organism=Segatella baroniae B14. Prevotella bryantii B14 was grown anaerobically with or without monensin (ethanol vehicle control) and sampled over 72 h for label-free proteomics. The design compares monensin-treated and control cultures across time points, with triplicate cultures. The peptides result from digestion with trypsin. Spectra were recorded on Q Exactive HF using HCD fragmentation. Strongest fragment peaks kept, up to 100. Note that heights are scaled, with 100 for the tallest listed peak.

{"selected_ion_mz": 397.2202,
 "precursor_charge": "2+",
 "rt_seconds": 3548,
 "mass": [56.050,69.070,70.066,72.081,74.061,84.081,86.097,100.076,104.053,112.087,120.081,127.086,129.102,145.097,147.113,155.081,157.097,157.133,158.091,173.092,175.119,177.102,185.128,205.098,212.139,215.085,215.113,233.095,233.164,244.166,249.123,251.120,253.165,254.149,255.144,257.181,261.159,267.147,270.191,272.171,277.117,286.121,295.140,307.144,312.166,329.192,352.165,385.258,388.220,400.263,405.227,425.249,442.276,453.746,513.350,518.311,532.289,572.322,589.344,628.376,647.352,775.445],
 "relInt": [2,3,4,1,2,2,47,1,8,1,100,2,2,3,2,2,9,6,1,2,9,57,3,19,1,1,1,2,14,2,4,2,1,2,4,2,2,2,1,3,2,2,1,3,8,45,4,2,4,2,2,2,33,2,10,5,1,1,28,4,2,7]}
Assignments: y1+ +R (175.119) | y2+ +P (272.171) | y3+ +G (329.192) | y4+ +I (442.276) | y5+ +F (589.344) | b2+ +GF (205.098) | b3+ +F (352.165) | y1-NH3+ (158.091) | y2-NH3+ (255.144) | y3-NH3+ (312.166) | y4-NH3+ (425.249) | y5-NH3+ (572.322) | a2+ (177.102) | precursor-H2O++ (388.220) | internal GP-CO (127.086) | internal GP (155.081) | internal FI-CO (233.164) | internal FI (261.159) | imm. P (70.066) | imm. L/I (86.097) | imm. R-NH3 (112.087) | imm. F (120.081)
Sequence: GFFIGPR, probability 99%
Modifications: none | Elemental formula: C39H56N10O8 | Calculated mass: 792.4283 Da | Error: -3.0 ppm | Explained intensity: 78% | Cleavages seen: 5 of 6 | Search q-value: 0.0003 | Order not fixed by the main ion series: G1-F2
Likely also present: IATMFDLRPK, 3+, precursor 397.89. Ions: y1+ (147.113) | b2+ (185.128) | y2+ (244.166) | y3+ (400.263) | y4+ (513.350) | y5+ (628.376) | y6+ (775.445)